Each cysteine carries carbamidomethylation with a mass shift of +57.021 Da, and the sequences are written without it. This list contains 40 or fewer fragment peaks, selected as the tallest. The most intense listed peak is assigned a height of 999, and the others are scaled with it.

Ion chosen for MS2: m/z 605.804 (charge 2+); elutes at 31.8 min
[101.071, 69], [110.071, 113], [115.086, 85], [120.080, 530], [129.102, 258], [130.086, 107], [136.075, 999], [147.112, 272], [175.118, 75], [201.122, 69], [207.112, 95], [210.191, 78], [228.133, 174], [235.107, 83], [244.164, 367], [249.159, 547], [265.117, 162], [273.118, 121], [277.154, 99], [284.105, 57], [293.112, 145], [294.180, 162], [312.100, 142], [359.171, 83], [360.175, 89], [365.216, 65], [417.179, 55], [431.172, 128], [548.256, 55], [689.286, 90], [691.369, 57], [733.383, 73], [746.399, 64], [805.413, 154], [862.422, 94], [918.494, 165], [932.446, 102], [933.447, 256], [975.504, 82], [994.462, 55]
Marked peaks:
y1 +R: 175.118
y6: 691.369
y7 +N: 805.413
y8 +I: 918.494
b2 +YE: 293.112
a2: 265.117
Y immonium: 136.075
Leading candidate: YEINTNLSTR
ID confidence: 90%
Modified residues: none; Share of listed intensity explained: 27%; Bonds covered: 4 of 9; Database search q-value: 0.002; Protein match: UPF0160 protein MYG1, mitochondrial-like (LOC116308081, A0A6P8J2W5); Position in protein: 179-188; Precursor neutral mass: 1209.593 Da

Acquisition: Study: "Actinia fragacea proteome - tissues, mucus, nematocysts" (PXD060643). Sample origin: Actinia fragacea. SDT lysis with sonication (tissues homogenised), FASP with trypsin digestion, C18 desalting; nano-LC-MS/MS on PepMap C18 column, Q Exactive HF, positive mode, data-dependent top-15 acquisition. Recorded for this sample: extract: SDT buffer protein extract, trypsin digest. The proteins underwent trypsin digestion. Spectra were acquired by HCD fragmentation; the instrument was Q Exactive HF.